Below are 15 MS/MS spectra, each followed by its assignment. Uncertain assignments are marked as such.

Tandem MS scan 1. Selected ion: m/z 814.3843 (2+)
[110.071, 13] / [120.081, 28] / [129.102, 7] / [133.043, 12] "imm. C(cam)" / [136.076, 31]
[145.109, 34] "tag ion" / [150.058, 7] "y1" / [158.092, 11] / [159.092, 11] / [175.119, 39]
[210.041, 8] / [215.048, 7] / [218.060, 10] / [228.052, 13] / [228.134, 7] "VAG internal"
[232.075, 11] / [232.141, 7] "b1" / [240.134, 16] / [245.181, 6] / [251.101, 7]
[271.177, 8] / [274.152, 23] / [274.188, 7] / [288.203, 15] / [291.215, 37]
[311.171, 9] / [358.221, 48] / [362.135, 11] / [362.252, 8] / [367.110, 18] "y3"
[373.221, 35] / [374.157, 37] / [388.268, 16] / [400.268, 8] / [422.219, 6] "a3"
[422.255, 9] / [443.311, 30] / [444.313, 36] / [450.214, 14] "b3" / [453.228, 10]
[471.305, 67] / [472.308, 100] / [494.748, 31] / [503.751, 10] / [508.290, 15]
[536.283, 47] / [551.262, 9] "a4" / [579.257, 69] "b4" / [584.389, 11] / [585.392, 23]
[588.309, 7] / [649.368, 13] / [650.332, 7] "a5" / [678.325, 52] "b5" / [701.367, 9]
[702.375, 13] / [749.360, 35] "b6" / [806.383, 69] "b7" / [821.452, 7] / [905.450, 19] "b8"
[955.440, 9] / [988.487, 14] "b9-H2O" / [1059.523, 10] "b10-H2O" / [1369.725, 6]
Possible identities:
#1 (+144.10)-SSMEVAGVTALAC(+57.02)GM (confident, 99%)
Modified residues: an iTRAQ 4-plex tag on the N-terminus and carbamidomethylation on C13
Calculated monoisotopic mass: 1626.7537 Da
Cleavages seen: 9 of 14
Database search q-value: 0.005
Source protein: 26S proteasome non-ATPase regulatory subunit 2 (Psmd2, Q8VDM4)
Residues: 510-524

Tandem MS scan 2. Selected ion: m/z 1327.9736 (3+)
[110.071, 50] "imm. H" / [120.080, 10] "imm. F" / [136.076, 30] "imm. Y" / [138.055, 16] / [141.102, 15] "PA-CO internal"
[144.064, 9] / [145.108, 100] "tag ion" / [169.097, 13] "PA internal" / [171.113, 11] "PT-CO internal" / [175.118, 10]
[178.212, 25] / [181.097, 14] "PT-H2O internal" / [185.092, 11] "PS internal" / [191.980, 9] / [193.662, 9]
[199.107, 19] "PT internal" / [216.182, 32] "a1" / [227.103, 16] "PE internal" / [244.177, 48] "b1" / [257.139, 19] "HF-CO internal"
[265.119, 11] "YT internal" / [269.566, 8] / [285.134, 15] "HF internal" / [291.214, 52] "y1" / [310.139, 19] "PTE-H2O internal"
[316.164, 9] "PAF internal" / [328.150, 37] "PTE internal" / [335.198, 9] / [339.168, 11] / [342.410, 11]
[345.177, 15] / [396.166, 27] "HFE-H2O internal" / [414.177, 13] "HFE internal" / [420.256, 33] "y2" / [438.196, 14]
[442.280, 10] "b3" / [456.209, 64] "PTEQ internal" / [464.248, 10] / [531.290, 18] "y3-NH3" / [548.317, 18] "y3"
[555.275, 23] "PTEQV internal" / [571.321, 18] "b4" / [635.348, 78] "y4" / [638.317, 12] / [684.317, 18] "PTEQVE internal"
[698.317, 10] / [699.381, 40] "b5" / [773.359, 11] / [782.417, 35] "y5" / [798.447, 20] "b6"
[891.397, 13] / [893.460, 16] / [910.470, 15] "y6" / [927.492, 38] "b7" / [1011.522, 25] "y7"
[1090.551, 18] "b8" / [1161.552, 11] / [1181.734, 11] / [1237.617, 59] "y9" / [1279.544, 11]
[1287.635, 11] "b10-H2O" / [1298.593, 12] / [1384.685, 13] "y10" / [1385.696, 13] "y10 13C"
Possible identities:
#1 (+144.10)-VPTEQVEYSQVHFEYPSYTPAFPETQFSQEK(+144.10) selected as M+1 (confident, 98%)
Modified residues: an iTRAQ 4-plex tag on the N-terminus and an iTRAQ 4-plex tag on K31
Calculated monoisotopic mass: 3979.9036 Da
Cleavages seen: 16 of 30
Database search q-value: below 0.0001
Source protein: Leucine rich repeat containing 37A (Lrrc37a, B1AWG4)
Residues: 976-1006

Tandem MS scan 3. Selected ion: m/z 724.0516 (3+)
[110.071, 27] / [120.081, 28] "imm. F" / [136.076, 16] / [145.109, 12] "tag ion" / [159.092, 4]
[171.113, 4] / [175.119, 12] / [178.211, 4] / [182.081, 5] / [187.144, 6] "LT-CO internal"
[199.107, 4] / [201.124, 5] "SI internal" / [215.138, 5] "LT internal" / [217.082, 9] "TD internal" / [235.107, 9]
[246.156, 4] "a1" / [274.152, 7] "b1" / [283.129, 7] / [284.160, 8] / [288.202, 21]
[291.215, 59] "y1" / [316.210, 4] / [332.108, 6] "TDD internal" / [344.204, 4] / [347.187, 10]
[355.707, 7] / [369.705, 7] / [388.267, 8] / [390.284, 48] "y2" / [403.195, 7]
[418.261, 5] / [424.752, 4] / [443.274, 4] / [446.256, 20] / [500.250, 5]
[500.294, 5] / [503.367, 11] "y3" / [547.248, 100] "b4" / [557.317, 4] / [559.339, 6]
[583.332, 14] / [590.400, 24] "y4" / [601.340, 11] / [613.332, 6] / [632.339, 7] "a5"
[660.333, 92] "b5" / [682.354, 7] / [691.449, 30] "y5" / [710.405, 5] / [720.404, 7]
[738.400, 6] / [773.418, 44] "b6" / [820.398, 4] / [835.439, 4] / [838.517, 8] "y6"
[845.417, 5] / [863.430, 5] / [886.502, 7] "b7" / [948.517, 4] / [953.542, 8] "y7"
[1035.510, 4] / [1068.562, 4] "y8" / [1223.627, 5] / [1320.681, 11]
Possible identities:
#1 (+144.10)-EASDIILTDDN(+0.98)FTSIVK(+144.10) (confident, 98%)
Modified residues: an iTRAQ 4-plex tag on the N-terminus, deamidation on N11 and an iTRAQ 4-plex tag on K17
Calculated monoisotopic mass: 2169.1296 Da
Cleavages seen: 13 of 16
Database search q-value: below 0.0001

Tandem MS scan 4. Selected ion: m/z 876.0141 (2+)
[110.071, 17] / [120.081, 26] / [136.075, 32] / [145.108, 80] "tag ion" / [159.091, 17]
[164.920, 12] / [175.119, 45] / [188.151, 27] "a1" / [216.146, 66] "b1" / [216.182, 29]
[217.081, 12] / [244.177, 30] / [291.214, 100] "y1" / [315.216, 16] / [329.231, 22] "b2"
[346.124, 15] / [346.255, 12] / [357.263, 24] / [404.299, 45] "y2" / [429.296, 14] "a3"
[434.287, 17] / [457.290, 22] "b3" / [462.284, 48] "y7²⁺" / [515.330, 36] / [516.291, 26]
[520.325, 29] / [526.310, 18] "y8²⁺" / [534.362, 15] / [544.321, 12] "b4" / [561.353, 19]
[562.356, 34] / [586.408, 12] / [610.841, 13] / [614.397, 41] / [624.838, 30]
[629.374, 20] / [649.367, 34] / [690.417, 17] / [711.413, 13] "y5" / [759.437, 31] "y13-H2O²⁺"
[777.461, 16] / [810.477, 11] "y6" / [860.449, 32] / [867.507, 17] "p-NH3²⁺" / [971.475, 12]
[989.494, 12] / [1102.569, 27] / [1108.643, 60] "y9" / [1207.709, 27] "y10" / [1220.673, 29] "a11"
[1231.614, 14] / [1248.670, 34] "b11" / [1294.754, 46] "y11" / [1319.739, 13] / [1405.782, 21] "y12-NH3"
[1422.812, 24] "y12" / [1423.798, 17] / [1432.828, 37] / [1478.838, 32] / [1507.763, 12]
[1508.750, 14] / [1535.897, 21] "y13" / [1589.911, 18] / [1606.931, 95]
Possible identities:
#1 (+144.10)-ALQSVGQIVGEVLK(+144.10) + a sodium ion in place of a proton (+21.982 Da) (site open) (probable, 90%)
Source protein: 26S proteasome regulatory subunit 10B (Psmc6, P62334)
Residues: 49-62

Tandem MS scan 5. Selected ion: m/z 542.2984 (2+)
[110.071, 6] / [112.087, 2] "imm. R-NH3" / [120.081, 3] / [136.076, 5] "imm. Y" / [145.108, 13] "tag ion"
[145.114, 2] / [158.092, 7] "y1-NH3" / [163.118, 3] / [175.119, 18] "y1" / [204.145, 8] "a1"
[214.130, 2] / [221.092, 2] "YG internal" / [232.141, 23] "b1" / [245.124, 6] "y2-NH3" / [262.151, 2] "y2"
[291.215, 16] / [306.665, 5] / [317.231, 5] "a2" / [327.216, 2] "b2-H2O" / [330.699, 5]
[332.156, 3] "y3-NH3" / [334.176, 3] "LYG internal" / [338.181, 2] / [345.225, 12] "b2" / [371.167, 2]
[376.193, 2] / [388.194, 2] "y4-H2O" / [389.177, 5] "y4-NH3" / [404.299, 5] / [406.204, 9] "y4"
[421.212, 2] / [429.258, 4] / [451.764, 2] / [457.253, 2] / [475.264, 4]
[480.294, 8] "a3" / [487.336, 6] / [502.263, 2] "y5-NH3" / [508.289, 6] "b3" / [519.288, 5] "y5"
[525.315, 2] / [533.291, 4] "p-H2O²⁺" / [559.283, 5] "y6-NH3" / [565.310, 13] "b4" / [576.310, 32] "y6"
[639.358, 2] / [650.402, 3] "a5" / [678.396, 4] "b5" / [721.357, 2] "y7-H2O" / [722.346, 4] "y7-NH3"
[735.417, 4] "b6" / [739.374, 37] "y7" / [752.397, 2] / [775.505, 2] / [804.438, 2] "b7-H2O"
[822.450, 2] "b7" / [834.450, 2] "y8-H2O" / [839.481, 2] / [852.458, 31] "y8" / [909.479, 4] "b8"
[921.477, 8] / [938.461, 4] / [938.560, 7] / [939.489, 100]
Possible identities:
#1 (+144.10)-SLYGLGSSR (confident, 99%)
Modified residues: an iTRAQ 4-plex tag on the N-terminus
Calculated monoisotopic mass: 1082.5842 Da
Cleavages seen: 8 of 8
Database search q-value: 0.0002
Source protein: Keratin, type II cytoskeletal 7 (Krt7, Q9DCV7)
Residues: 32-40

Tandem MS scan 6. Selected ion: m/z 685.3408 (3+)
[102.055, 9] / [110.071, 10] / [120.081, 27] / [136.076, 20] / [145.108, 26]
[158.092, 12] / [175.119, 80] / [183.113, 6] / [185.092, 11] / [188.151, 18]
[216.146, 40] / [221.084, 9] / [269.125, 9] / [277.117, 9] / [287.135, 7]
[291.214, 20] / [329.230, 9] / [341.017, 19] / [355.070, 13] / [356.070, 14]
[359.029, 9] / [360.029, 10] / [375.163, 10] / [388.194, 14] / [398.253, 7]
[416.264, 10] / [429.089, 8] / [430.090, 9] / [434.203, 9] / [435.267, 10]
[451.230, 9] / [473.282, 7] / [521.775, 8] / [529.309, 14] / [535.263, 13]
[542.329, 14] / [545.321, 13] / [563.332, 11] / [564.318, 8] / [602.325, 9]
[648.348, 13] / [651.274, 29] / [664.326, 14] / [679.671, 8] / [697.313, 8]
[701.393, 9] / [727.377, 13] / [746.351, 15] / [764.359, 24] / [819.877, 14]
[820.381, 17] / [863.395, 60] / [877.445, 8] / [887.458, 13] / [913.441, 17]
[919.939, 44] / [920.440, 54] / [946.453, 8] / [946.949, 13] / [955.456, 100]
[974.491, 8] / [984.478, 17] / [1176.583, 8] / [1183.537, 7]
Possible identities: no peptide assigned

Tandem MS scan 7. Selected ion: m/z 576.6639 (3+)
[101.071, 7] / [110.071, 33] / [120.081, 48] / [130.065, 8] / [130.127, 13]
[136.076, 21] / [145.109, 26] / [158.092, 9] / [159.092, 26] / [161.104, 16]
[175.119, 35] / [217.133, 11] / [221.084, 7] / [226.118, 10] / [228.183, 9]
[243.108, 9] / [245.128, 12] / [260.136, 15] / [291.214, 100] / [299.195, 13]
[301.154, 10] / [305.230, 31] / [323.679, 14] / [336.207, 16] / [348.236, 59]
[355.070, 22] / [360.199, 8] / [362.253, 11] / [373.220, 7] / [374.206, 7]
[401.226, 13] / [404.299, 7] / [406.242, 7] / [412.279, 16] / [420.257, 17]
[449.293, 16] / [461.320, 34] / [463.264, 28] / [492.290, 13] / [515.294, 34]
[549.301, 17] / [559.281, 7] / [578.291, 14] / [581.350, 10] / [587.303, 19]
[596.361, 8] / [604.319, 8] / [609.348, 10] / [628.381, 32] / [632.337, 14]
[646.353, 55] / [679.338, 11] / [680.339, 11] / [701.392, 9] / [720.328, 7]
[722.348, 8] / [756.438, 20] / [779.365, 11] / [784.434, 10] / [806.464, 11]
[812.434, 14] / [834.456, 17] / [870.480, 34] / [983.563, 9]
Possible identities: unidentified

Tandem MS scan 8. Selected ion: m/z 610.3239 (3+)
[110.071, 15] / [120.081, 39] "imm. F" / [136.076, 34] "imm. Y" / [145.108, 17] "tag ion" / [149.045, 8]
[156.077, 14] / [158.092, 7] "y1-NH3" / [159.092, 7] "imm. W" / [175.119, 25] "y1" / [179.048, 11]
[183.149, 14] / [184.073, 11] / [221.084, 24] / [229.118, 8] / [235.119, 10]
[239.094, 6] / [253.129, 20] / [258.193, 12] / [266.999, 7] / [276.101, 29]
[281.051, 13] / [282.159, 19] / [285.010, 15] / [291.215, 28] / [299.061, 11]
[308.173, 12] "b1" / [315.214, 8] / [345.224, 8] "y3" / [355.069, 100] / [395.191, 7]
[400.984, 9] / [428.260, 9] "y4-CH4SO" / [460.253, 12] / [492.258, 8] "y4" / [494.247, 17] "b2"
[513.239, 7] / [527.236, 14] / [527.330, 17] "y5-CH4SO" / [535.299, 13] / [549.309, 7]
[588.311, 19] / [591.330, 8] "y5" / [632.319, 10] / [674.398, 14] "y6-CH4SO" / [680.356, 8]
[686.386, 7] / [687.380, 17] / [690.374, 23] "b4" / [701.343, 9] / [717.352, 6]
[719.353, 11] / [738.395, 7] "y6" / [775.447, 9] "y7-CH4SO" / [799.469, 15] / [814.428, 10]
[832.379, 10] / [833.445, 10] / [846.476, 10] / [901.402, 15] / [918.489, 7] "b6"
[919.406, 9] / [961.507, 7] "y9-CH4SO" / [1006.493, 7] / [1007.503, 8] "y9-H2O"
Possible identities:
#1 (+144.10)-YWPVLDATFVM(+15.99)VAR selected as M+1 (confident, 99%)
Modified residues: an iTRAQ 4-plex tag on the N-terminus and oxidation on M11
Calculated monoisotopic mass: 1826.9511 Da
Cleavages seen: 9 of 13
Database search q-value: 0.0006
Source protein: Acyl-coenzyme A thioesterase 9, mitochondrial (Acot9, Q9R0X4)
Residues: 193-206

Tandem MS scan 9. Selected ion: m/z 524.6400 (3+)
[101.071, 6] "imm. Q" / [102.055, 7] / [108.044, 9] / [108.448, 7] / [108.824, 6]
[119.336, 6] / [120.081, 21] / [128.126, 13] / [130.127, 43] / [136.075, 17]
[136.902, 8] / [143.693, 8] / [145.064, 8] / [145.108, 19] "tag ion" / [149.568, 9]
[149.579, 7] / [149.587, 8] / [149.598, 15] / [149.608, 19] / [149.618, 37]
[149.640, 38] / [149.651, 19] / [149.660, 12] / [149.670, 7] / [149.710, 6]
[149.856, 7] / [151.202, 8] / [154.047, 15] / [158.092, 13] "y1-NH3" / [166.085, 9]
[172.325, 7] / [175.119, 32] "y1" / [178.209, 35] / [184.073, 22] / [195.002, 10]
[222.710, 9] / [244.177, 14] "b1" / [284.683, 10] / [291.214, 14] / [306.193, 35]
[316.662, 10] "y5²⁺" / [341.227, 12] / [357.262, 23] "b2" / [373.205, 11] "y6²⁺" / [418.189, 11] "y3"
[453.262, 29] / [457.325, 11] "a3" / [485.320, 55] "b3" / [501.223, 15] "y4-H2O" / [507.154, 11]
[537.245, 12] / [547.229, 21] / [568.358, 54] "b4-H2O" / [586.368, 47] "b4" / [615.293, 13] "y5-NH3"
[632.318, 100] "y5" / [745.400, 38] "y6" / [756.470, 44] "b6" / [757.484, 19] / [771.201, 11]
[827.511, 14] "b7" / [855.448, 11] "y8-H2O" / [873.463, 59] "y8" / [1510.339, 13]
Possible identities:
#1 (+144.10)-VLQTLGALLTT(-18.01)C(+57.02)R (likely, 70%)
#2 (+144.10)-VLQTLGALLT(-18.01)TC(+57.02)R (unlikely, 15%)
Source protein: Nucleotide exchange factor SIL1 (Sil1, Q9EPK6)
Residues: 401-413

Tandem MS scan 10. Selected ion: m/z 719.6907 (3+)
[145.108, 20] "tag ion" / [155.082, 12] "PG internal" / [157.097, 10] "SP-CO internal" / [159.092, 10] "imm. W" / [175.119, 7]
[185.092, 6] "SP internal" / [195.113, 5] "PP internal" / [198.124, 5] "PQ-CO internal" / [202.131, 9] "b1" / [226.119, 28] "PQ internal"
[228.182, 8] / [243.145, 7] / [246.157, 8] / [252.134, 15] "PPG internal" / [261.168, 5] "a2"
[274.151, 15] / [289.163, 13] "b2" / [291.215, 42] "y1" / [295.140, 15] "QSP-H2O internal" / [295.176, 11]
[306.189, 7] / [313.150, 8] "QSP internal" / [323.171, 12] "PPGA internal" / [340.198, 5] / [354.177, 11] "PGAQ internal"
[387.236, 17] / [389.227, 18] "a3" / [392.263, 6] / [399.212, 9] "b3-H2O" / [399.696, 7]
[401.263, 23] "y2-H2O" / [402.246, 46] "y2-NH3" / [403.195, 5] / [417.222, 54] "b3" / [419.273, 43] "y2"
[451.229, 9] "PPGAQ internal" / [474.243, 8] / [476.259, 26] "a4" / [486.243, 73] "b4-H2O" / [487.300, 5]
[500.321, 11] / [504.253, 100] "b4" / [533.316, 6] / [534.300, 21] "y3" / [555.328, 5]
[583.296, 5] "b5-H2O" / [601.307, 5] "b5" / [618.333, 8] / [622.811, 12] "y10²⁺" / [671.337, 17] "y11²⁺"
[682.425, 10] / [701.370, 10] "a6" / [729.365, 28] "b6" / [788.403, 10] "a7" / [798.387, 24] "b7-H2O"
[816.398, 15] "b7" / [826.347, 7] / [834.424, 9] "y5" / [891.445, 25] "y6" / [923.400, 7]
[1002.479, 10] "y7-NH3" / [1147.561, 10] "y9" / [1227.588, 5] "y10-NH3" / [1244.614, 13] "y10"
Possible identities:
#1 (+144.10)-GSQSPQSPPGAQGNWN(+0.98)QK(+144.10) (probable, 95%)
Modified residues: an iTRAQ 4-plex tag on the N-terminus, deamidation on N16 and an iTRAQ 4-plex tag on K18
Calculated monoisotopic mass: 2156.0490 Da
Cleavages seen: 14 of 17
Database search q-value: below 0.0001
Source protein: Sperm mitochondrial-associated cysteine-rich protein (Smcp, P15265)
Residues: 122-139

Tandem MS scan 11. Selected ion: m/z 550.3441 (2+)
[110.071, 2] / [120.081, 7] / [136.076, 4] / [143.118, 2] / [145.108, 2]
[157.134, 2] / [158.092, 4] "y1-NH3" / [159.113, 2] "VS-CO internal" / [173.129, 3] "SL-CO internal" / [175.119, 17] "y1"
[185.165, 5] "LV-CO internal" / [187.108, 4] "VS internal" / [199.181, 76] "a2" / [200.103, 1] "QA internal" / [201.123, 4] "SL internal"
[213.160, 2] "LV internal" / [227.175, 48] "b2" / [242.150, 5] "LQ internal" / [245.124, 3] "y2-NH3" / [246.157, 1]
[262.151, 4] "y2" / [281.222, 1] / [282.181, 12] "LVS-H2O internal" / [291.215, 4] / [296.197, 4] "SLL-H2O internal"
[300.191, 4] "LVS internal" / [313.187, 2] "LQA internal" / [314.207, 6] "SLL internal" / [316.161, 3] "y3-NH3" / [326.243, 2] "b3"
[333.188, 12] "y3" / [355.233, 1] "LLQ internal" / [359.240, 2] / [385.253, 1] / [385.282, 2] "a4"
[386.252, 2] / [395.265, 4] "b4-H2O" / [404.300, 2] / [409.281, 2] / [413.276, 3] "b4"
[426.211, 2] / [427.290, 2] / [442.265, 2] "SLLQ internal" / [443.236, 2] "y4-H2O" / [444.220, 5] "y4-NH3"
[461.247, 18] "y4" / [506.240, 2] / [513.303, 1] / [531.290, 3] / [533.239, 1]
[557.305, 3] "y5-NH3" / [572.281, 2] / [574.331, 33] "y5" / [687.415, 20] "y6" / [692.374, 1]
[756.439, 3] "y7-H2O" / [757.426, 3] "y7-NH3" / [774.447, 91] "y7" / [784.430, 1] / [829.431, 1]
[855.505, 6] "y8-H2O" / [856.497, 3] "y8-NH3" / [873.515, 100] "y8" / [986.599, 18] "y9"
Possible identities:
#1 ILVSLLQASR (confident, 99%)
Modified residues: none
Calculated monoisotopic mass: 1098.6761 Da
Cleavages seen: 9 of 9
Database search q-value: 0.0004
Source protein: Annexin A13 (Anxa13, Q99JG3)
Residues: 152-161

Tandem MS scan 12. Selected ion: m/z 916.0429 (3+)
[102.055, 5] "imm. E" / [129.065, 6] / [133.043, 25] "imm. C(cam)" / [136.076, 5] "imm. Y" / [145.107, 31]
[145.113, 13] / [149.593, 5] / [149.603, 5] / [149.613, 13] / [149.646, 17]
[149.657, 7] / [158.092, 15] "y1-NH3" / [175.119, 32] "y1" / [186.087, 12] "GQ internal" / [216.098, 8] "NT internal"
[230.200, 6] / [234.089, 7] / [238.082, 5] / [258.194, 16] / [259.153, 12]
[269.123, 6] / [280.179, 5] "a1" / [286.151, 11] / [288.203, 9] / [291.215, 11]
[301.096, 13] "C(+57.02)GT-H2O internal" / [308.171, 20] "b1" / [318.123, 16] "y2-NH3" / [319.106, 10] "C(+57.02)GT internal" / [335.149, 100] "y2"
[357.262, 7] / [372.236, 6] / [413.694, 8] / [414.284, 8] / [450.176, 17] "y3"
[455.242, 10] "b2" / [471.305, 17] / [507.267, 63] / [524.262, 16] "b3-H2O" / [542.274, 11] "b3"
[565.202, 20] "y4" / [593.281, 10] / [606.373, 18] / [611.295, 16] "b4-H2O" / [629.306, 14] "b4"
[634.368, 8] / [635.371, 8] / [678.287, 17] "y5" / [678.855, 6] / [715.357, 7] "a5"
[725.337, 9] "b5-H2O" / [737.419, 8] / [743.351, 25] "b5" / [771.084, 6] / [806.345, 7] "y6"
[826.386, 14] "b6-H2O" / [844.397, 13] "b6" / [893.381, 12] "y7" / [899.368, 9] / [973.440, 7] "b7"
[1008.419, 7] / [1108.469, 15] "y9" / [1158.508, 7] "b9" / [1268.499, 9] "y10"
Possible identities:
#1 (+144.10)-YFSSNTEGQC(+57.02)GTC(+57.02)TNSQIDDC(+57.02)R selected as M+2 (confident, 99%)
Modified residues: an iTRAQ 4-plex tag on the N-terminus, carbamidomethylation on C10, carbamidomethylation on C13 and carbamidomethylation on C21
Calculated monoisotopic mass: 2743.1030 Da
Cleavages seen: 17 of 21
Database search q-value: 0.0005
Source protein: Mucin-2 (Muc5b, E9Q5I3)
Residues: 4258-4279

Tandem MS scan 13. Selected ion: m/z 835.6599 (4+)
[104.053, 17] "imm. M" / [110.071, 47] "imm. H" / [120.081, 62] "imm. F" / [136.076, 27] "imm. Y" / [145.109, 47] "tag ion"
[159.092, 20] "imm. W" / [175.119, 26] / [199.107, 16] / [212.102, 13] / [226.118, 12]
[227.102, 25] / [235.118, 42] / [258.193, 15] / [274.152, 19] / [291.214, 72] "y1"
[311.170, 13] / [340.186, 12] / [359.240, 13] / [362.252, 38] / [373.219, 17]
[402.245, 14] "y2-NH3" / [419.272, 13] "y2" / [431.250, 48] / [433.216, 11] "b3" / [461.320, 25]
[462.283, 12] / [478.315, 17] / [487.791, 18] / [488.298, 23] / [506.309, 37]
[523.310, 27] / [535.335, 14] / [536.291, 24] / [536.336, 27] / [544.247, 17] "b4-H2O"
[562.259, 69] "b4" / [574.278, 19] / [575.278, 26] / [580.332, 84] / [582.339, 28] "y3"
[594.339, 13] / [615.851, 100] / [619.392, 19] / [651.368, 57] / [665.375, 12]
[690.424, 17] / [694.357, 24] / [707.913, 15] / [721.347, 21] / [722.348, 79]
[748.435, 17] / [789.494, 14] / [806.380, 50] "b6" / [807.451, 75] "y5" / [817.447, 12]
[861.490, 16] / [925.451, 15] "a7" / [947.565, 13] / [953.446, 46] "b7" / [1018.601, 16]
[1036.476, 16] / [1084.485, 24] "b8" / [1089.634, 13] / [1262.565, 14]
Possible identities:
#1 (+144.10)-SNSEPFFMMISTPAPHSPWTAAPQYQK(+144.10) selected as M+1 (probable, 90%)
Modified residues: an iTRAQ 4-plex tag on the N-terminus and an iTRAQ 4-plex tag on K27
Calculated monoisotopic mass: 3337.6144 Da
Cleavages seen: 9 of 26
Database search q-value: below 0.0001
Source protein: N-acetylglucosamine-6-sulfatase (Gns, Q8BFR4)
Residues: 212-238

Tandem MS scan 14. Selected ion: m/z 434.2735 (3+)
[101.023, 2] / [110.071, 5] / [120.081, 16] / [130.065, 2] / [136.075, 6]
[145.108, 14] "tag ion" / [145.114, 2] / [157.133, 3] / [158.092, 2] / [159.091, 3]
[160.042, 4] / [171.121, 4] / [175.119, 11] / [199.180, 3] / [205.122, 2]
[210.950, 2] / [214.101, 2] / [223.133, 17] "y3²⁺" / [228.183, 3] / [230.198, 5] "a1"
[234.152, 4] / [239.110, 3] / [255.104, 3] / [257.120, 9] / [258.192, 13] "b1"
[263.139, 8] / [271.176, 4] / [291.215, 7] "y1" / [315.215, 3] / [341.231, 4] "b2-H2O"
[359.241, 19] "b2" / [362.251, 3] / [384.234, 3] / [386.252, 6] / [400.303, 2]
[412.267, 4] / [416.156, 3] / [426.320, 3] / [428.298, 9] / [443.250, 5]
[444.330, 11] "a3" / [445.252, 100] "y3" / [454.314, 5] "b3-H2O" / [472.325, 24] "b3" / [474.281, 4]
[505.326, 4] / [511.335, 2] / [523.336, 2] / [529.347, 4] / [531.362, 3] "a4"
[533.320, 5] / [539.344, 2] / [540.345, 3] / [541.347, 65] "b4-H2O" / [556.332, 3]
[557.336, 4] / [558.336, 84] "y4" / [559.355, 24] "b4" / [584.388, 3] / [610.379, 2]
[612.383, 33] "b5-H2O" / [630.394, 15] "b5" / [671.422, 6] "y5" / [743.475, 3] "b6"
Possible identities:
#1 (+144.10)-LTLSALLD(-18.01)GK(+144.10) (possible, 45%)
#2 (+144.10)-LTLSALID(-18.01)GK(+144.10) (possible, 45%)

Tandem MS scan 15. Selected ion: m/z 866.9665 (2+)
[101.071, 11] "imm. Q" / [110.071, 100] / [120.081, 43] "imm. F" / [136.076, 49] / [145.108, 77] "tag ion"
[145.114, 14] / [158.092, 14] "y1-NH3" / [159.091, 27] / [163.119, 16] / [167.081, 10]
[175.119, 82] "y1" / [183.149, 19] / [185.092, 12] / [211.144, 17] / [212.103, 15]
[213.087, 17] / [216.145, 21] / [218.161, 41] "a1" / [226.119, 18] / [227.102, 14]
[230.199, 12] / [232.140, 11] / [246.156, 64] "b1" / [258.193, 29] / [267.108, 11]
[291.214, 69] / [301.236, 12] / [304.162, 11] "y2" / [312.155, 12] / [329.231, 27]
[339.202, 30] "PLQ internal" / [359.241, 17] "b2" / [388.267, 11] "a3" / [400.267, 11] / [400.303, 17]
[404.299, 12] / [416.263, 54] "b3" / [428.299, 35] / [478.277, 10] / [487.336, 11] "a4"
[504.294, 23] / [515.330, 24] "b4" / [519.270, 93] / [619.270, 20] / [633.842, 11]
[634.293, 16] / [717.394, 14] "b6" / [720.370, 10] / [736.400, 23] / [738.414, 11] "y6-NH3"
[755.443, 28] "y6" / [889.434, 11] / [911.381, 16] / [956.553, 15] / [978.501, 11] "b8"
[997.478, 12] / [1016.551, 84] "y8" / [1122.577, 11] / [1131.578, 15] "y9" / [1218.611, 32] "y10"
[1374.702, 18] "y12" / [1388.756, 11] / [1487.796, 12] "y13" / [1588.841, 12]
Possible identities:
#1 (+144.10)-TIGVSN(+0.98)FNPLQIER (confident, 99%)
Modified residues: an iTRAQ 4-plex tag on the N-terminus and deamidation on N6
Calculated monoisotopic mass: 1731.9277 Da
Cleavages seen: 9 of 13
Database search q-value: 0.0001
Source protein: Aldo-keto reductase family 1 member B1 (Akr1b1, P45376)
Residues: 156-169

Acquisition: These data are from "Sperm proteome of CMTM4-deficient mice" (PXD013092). The sample was obtained from Mus musculus. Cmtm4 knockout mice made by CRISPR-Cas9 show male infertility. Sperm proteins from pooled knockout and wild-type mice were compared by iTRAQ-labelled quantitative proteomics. Experimental condition: material: sperm; itraq mix: Cmtm4 knockout and wild type. enzyme=trypsin. Spectrometer: Q Exactive.